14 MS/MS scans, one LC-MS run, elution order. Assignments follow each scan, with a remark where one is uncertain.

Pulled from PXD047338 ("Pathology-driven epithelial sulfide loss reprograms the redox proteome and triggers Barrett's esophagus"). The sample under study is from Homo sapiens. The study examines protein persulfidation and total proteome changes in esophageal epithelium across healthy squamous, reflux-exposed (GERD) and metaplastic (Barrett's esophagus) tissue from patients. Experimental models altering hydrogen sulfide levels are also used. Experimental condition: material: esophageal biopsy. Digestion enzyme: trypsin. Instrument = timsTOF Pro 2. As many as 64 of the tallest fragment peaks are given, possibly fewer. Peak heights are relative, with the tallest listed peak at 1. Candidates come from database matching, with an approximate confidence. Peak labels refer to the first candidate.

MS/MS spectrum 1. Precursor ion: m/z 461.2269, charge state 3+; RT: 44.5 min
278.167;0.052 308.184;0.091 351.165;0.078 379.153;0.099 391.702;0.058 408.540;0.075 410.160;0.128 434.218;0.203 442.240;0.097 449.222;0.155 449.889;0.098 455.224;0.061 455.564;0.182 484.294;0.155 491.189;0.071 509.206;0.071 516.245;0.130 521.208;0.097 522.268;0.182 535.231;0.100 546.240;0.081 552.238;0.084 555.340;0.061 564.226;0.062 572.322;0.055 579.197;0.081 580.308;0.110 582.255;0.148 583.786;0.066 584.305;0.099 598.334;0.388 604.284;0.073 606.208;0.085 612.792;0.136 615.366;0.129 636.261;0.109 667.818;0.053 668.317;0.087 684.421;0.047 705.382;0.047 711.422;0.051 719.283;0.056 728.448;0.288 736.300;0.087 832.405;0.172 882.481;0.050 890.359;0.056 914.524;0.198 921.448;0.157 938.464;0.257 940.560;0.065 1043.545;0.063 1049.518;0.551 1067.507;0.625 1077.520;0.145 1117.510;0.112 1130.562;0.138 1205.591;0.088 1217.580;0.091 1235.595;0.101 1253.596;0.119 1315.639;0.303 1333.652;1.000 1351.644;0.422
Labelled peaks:
ion	m/z
y9	1067.51
y9-H2O	1049.52
y5-NH3	598.33
y6	728.45
y8	938.46
y7^2	434.22
y8-NH3	921.45
y4-NH3	484.29
y5	615.37
y11	1253.60
y11-H2O	1235.60
y5^2	308.18
b11^2	604.28
y10^2	583.79
precursor-H2O^3	455.22
y6-NH3	711.42
Candidate sequences:
1. QSVEADINGLRR with an aluminium ion in place of three protons (+23.958 Da); the site is not settled | 90%

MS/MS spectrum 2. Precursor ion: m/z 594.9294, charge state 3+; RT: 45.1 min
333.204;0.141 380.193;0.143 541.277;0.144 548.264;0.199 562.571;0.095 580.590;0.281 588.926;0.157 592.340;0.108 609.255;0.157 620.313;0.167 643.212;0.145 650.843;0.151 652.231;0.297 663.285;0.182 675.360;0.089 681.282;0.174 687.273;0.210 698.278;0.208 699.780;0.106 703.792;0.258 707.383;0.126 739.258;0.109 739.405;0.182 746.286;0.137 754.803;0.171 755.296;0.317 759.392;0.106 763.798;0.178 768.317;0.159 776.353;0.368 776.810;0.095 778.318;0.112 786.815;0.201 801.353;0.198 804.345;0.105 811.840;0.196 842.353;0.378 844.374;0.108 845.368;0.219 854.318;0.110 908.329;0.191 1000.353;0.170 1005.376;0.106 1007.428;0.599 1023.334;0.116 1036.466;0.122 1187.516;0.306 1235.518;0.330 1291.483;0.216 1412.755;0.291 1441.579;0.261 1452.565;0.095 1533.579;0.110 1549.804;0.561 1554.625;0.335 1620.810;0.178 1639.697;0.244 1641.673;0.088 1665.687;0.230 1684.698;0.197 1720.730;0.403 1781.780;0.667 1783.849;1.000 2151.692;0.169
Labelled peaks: no ion series assigned
Candidate sequences: none found

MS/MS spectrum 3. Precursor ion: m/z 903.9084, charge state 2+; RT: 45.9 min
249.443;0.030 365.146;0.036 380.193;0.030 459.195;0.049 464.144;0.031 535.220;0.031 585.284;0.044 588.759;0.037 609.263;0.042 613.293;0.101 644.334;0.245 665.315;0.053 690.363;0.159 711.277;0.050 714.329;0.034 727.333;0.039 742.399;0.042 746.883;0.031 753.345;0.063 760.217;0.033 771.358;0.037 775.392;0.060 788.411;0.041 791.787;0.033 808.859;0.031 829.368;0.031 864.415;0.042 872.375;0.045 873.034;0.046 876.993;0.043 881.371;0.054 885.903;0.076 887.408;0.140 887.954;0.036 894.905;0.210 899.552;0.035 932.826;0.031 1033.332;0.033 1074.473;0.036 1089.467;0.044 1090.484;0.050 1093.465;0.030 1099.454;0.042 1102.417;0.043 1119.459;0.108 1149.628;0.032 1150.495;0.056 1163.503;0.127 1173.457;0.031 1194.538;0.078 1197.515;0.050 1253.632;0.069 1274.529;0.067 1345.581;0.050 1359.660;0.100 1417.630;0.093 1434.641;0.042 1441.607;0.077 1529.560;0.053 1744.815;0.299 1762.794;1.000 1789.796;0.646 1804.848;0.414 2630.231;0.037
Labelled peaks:
ion	m/z
y6	644.33
precursor-H2O^2	894.91
b13	1163.50
b7	613.29
y12	1194.54
b9-H2O	753.35
y12-H2O^2	588.76
b9	771.36
b8	714.33
y11	1093.47
Candidate sequences:
1. GAEAANVTGPDGVPVEGSR + an aluminium ion in place of three protons (+23.958 Da) (site open) | 25%

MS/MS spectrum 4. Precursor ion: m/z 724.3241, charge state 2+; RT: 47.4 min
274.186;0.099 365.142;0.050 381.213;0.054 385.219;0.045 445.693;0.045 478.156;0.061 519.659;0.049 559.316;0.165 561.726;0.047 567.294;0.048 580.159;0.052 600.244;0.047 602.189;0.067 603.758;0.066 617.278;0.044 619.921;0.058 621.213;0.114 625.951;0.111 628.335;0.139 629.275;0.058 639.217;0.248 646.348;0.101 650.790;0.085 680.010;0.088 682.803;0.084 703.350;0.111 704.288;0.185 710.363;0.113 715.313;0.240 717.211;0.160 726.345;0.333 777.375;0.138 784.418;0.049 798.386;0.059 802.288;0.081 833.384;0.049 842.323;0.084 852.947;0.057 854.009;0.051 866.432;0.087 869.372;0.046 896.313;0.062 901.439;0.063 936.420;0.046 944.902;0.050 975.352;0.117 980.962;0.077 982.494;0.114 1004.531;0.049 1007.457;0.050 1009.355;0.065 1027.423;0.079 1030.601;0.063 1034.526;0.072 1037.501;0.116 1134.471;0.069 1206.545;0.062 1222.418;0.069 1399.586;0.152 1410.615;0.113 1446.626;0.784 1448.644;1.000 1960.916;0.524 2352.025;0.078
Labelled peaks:
ion	m/z
b6	639.22
precursor-H2O^2	715.31
y5	559.32
y6-H2O	628.34
y6	646.35
y2	274.19
y8	866.43
y12-H2O^2	650.79
y3-H2O	385.22
Candidate sequences:
1. ELAEDGYSGVEVR, carrying an aluminium ion in place of three protons (+23.958 Da) at an undetermined site | 90%
From protein: Small ribosomal subunit protein uS3 (RPS3, P23396)
Protein positions: 28-40

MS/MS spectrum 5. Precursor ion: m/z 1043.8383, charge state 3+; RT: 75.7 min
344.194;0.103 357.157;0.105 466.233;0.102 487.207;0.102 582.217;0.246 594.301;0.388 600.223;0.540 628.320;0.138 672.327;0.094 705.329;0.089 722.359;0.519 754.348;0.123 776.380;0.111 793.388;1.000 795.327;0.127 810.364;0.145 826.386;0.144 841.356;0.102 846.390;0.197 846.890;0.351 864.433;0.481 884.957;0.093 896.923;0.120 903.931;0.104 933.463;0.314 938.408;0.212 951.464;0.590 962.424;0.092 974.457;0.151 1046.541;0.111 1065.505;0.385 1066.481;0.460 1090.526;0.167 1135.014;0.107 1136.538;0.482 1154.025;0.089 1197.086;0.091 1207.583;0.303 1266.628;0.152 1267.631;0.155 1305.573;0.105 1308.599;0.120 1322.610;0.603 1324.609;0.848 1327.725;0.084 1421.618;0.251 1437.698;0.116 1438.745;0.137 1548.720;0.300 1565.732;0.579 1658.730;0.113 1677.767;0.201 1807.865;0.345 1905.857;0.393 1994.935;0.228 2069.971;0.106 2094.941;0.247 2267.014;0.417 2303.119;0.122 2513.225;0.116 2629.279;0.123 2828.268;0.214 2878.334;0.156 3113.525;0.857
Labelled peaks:
ion	m/z
y6	793.39
y12	1322.61
y8	951.46
y15	1565.73
b6-NH3	600.22
y5	722.36
y10	1136.54
y7	864.43
b18-NH3	1905.86
y4	594.30
y9	1065.51
b16-NH3^2 iso1	846.89
b17	1807.87
y8-H2O	933.46
y11	1207.58
y15-NH3	1548.72
b9-NH3	938.41
b16-NH3^2	846.39
b8-NH3	810.36
b15^2	826.39
y21	2303.12
y23	2513.23
y6-NH3	776.38
y12-NH3	1305.57
y17^2	903.93
y3	466.23
y5-NH3	705.33
Candidate sequences:
1. QSGQTDPLQKEE[Dehydrated]LQSGVDAANSAAQQYQR | 40%
2. QSGQTDPLQKE[Dehydrated]ELQSGVDAANSAAQQYQR | 40%
The fragments leave the site open.

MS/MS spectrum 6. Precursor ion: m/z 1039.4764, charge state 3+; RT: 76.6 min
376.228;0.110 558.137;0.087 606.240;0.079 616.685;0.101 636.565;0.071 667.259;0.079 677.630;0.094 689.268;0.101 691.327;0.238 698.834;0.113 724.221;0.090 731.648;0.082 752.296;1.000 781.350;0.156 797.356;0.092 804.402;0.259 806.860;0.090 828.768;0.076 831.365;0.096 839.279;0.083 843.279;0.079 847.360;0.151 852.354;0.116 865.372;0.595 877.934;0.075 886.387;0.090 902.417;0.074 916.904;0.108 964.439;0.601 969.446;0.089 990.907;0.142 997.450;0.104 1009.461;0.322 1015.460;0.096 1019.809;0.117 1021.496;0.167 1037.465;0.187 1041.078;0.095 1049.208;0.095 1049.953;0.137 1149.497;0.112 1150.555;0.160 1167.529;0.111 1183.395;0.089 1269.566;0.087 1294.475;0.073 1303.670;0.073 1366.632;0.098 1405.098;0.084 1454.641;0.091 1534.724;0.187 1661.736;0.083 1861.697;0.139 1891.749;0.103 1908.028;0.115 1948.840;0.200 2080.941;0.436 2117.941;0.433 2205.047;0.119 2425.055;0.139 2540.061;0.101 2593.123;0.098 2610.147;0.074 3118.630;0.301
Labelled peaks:
ion	m/z
y6	752.30
y8	964.44
y7	865.37
y19-H2O	2117.94
b17-H2O	1948.84
y10	1150.56
b6	781.35
y7-H2O	847.36
y23-NH3	2593.12
y12	1366.63
y15^2	831.37
y15	1661.74
y23	2610.15
Candidate sequences:
1. TLYEME[Methyl]LSQMQSHASDTSVVLSM[Oxidation]DNNR | 25%
2. TLYE[Methyl]MELSQMQSHASDTSVVLSM[Oxidation]DNNR | 10%
The fragments leave the site open.

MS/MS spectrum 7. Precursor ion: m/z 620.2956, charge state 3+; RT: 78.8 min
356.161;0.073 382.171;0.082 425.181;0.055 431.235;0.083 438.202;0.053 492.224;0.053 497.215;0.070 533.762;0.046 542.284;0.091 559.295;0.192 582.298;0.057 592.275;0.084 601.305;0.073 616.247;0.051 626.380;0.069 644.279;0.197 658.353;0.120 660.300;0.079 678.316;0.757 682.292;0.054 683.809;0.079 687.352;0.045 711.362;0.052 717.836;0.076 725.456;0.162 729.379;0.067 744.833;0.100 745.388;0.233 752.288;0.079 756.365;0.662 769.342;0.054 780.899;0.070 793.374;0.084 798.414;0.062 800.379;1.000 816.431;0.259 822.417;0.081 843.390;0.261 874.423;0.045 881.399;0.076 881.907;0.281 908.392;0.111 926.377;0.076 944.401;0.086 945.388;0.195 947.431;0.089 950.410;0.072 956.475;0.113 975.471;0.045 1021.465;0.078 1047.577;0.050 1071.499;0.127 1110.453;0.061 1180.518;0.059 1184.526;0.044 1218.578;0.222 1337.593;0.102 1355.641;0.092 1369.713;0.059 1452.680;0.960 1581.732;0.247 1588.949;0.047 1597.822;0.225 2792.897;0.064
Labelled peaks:
ion	m/z
y7	816.43
y6	745.39
y4	559.30
y5	658.35
b9	944.40
y3	431.24
b9-H2O	926.38
y7-H2O	798.41
b7	682.29
Candidate sequences:
1. IATSLDGFDVASVQQQR with an aluminium ion in place of three protons (+23.958 Da) (unlocalised) | 40%

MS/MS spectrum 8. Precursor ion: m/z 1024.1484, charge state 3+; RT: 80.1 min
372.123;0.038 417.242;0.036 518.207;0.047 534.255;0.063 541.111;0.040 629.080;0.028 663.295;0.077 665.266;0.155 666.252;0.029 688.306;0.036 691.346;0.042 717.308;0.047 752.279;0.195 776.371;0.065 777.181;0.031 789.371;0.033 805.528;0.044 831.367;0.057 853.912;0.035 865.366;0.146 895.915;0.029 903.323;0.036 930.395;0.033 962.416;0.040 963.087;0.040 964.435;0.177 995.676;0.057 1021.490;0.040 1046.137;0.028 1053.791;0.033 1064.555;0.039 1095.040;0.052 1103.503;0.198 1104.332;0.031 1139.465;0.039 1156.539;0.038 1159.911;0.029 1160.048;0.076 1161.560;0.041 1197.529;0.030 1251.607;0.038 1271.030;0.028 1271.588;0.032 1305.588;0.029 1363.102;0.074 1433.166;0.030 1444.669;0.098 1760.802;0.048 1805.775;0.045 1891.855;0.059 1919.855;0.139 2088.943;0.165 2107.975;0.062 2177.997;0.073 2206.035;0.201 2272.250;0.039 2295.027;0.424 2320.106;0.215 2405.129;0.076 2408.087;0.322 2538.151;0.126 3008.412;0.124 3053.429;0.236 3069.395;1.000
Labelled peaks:
ion	m/z
y20	2295.03
y21	2408.09
b20	2206.04
b20^2	1103.50
y6	752.28
y8	964.44
b19-H2O	2088.94
y5	665.27
y7	865.37
b6	663.30
b21^2	1160.05
b7	776.37
b5	534.26
y11	1251.61
Candidate sequences:
1. ALYDAELSQM[Oxidation]QTHISDTSVVLSM[Oxidation]DNNR | 35%

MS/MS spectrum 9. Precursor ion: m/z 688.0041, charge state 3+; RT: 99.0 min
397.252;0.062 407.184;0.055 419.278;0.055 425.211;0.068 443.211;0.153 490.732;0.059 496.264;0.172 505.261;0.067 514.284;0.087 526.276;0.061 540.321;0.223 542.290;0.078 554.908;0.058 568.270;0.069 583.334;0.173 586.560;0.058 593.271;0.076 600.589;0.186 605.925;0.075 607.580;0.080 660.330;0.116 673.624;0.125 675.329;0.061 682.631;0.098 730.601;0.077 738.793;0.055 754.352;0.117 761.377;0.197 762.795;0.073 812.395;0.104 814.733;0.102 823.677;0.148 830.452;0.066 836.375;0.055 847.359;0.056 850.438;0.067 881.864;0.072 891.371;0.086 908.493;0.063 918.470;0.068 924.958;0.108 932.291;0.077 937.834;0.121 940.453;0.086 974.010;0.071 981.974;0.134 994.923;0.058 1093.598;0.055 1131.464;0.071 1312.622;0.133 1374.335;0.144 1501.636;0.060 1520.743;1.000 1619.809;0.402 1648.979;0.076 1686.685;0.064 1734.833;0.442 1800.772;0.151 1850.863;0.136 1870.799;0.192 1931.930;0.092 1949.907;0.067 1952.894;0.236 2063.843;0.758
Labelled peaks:
ion	m/z
y13	1520.74
y15	1734.83
y14	1619.81
y4	583.33
b4	443.21
y17^2	981.97
b7	754.35
y3	397.25
Candidate sequences:
1. VDIDVPDVNVQGP[Oxidation]DWHLK | 20%
2. VDIDVP[Oxidation]DVNVQGPDWHLK | 10%
3. VDIDVPDVNVQGPDW[Oxidation]HLK | 5%
The fragments leave the site open.

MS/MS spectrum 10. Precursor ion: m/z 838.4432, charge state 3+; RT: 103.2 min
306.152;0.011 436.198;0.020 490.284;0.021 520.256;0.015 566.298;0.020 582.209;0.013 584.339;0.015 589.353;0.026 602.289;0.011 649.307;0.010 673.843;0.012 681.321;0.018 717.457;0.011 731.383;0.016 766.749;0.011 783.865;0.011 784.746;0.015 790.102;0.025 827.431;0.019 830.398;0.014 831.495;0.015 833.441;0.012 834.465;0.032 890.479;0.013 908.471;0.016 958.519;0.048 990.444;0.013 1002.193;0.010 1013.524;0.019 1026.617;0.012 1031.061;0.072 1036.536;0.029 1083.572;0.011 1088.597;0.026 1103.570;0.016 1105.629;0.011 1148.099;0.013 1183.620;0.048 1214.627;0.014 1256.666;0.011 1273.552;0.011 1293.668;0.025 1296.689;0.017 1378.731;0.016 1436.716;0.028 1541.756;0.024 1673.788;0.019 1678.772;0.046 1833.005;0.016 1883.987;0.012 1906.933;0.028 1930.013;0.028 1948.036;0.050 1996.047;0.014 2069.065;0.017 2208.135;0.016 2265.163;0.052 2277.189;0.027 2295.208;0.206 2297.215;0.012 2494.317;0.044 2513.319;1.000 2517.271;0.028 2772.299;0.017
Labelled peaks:
ion	m/z
precursor	2513.32
y19	2295.21
y17^2	1031.06
y16	1948.04
b10	1183.62
b9	1036.54
y16-H2O	1930.01
b16-H2O	1906.93
y19-H2O	2277.19
y5	589.35
y9	1088.60
y4	490.28
b5	566.30
b6	681.32
b11	1296.69
y15	1833.01
b8	908.47
y7	831.50
y19^2	1148.10
b8-H2O	890.48
y6	717.46
Candidate sequences:
1. FASFIDKVQFLEQQ[Deamidated]NKVLETK | 45%
2. FASFIDKVQFLEQ[Deamidated]QNKVLETK | 40%
3. FASFIDKVQFLEQQN[Deamidated]KVLETK | 10%
The fragments leave the site open.
From protein: Keratin, type II cytoskeletal 4 (KRT4, P19013)
Protein positions: 148-168

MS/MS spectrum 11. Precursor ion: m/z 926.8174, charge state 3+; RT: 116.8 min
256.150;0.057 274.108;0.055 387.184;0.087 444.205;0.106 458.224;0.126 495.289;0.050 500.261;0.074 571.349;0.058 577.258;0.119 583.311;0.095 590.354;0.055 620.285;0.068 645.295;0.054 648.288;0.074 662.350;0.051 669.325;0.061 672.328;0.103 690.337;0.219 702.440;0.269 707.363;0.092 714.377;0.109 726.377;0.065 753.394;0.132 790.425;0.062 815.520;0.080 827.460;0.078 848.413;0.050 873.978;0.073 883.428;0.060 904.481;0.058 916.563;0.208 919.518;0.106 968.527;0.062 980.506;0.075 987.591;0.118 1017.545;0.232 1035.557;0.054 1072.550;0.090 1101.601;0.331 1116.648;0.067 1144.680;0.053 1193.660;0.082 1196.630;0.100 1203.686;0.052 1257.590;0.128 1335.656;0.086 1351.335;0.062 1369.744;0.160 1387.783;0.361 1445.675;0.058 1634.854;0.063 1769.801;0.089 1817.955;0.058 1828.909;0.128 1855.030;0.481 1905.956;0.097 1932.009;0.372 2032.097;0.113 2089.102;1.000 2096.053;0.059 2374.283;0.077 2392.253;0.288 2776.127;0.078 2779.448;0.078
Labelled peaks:
ion	m/z
y19	2089.10
y20^2	1101.60
y21	2392.25
b6	690.34
b5	577.26
y18	2032.10
b6-H2O	672.33
y21^2	1196.63
b4	387.18
y15^2	873.98
a6	662.35
Candidate sequences:
1. GTDLW[Trp->Kynurenin]LGVDALGLNIYEKDDKLTPK | 40%

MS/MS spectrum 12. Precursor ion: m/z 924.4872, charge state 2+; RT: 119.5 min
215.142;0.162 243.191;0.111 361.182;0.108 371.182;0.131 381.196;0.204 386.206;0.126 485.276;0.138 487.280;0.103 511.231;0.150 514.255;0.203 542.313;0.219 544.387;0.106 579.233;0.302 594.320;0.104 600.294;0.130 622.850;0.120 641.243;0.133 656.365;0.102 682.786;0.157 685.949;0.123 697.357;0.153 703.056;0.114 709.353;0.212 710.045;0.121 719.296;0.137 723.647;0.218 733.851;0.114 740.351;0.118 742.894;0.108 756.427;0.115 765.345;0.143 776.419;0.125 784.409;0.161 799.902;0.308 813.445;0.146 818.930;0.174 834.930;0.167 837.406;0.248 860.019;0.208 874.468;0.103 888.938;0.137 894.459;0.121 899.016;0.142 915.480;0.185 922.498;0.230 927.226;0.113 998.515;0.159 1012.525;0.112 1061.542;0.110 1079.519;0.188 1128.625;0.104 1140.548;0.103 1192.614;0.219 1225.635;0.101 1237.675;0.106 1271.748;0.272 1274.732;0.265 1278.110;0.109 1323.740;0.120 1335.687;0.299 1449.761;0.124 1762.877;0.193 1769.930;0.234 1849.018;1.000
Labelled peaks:
ion	m/z
y7	837.41
y10	1192.61
y6	709.35
y9	1079.52
precursor-H2O^2	915.48
b2	215.14
b13-H2O	1449.76
y9-H2O	1061.54
b6	656.37
Candidate sequences:
1. TLQALEIELQSQLAM[Dioxidation]K | 35%

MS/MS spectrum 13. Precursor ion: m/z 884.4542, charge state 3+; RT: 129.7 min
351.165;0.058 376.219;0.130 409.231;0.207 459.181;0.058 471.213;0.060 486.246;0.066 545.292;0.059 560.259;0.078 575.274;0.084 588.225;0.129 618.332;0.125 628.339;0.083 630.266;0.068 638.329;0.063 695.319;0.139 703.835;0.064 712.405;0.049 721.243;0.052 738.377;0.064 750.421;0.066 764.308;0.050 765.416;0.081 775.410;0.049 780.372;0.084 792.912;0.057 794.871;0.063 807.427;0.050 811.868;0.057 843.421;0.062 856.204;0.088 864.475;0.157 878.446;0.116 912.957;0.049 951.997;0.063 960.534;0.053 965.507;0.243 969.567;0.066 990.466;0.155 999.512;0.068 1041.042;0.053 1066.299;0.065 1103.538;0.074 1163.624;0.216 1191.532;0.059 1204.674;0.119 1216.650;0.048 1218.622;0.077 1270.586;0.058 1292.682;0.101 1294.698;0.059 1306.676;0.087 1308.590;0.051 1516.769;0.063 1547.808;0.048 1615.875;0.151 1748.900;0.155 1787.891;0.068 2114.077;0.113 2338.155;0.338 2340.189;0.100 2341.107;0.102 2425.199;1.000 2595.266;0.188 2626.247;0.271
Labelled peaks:
ion	m/z
y23	2425.20
y22	2338.16
y9	965.51
y3	409.23
y8	864.48
b9	990.47
y12^2	618.33
precursor-H2O^3	878.45
b23	2340.19
y13	1306.68
y12-NH3	1218.62
b10	1103.54
b17	1787.89
y6	750.42
y11-H2O^2	545.29
y7	807.43
y17^2	912.96
b11	1216.65
Candidate sequences:
1. LISPESTVM[Dioxidation]LLEAQAATGGIIDPHR | 90%
Formula: C114H191N31O39S
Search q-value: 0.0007
From protein: Desmoplakin (DSP, P15924)
Protein positions: 2039-2063

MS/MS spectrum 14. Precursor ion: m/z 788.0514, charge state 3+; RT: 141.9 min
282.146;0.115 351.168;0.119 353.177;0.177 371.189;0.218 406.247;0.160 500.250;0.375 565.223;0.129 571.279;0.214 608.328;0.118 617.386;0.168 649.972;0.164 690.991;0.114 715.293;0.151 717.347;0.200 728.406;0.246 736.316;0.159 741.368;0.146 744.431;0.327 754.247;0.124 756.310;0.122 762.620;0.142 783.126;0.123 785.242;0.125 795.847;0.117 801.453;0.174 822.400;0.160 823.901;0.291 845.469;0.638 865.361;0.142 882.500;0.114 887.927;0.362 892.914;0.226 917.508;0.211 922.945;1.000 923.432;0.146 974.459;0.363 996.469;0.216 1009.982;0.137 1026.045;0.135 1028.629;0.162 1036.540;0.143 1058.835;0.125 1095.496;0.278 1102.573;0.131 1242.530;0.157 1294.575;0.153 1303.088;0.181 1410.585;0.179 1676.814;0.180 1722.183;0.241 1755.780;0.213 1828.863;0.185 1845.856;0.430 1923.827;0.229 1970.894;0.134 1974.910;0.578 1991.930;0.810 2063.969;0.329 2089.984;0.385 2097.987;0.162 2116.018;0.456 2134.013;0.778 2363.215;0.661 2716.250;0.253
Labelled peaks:
ion	m/z
y17^2	922.95
y18	1991.93
y20	2134.01
y7	845.47
y18-NH3	1974.91
y20-H2O	2116.02
b5-H2O	500.25
y6	744.43
b4	371.19
y18^2	996.47
b6-H2O	571.28
y16-H2O	1755.78
b7	717.35
b4-H2O	353.18
b12-H2O	1242.53
b19-NH3	1970.89
y10	1102.57
y11^2	608.33
b3-H2O	282.15
Candidate sequences:
1. EVAAFAQFGSDLDAATQQLLSR plus an aluminium ion in place of three protons (+23.958 Da), site not determined | 40%